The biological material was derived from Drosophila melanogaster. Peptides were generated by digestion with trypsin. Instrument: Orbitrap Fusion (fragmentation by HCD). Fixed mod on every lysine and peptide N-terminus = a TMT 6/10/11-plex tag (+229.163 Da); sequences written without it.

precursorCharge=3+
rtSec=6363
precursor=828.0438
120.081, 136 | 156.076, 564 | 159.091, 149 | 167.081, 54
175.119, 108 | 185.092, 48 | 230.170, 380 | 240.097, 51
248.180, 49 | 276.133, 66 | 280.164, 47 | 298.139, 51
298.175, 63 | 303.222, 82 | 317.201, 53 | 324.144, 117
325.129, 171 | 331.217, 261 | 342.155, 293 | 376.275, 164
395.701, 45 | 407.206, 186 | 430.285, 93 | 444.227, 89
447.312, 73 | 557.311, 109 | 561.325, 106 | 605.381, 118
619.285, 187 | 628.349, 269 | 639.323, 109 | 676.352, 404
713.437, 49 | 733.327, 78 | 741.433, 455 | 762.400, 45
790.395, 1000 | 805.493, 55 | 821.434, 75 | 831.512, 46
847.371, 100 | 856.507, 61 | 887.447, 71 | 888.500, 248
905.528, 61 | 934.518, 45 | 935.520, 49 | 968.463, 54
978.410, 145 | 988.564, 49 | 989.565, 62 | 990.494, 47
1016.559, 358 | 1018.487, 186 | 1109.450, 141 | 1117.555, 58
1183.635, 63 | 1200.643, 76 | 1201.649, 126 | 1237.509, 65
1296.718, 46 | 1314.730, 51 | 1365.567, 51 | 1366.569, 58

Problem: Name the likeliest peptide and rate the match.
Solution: SLMDNPMVQQMMNNPDTMR [0.99]

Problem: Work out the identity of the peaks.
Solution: y(1) (175.119), intact tag (230.170), b(1) (317.201), y(3) (407.206), b(2) (430.285), b(3) (561.325), y(5) (619.285), b(4) (676.352), y(6) (733.327), a(5) (762.400), b(5) (790.395), y(7) (847.371), b(6) (887.447), y(8) (978.410), a(7) (990.494), b(7) (1018.487), y(9) (1109.450), b(8) (1117.555), y(10) (1237.509), y(11) (1365.567), y(11) isotope (1366.569)

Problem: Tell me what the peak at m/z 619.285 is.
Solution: m/z 619.285 is y(5): the last 5 residues (PDTMR), charge 1+.